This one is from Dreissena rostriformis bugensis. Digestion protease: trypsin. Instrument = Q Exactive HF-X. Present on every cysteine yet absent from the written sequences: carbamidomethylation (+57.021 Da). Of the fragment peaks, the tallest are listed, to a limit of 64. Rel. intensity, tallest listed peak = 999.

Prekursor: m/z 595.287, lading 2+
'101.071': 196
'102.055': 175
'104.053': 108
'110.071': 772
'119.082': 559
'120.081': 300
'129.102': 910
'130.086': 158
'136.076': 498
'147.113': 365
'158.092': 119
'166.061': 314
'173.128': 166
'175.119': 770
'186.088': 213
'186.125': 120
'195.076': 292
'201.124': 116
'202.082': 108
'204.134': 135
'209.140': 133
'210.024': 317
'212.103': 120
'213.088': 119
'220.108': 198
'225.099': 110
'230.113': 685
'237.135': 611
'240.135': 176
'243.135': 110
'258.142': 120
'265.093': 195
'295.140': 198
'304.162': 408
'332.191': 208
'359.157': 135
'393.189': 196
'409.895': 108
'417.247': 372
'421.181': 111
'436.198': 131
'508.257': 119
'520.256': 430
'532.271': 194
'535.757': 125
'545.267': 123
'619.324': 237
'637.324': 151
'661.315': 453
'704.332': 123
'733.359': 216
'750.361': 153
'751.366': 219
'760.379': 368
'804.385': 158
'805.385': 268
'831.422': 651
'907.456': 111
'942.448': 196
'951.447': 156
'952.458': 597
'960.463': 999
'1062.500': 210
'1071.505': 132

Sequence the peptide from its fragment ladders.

With m/z 595.287 and charge 2+, the precursor has a neutral mass of 1188.559 Da.

The y ladder begins at 19.018 (water plus a proton) and is read from the C-terminus:
y1 175.119: +156.101 = R
y2 304.162: +129.043 = E
y3 417.247: +113.085 = L/I
y4 532.271: +115.024 = D
y5 661.315: +129.044 = E
y6 760.379: +99.064 = V
y7 831.422: +71.043 = A
y8 960.463: +129.041 = E
How far from the last y ion to MH+? 229.10 = possibly Q + T

Start at 1.007 (a proton) and follow the b series from the N-terminus:
b2 230.113: +229.106 = possibly Q + T
b3 359.157: +129.044 = E

Combined: [gap 229.106]EAVEDLER. These steps give only the mass of each gap. Any L could be I.

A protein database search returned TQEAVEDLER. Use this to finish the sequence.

The gap of 229.106 is TQ, calculated 229.106.
The peptide's calculated mass is 1188.562 Da.

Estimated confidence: very strong, 99%
Identified fragments: imm(Q) = 101.071 | imm(E) = 102.055 | y1-NH3+ = 158.092 | y1+ = 175.119 | b2-H2O+ = 212.103 | b2-NH3+ = 213.088 | b2+ = 230.113 | y2+ = 304.162 | b3+ = 359.157 | y3+ = 417.247 | y4+ = 532.271 | y9-H2O++ = 535.757 | y5+ = 661.315 | y6+ = 760.379 | y7+ = 831.422 | y8-H2O+ = 942.448 | y8+ = 960.463 | y9-NH3+ = 1071.505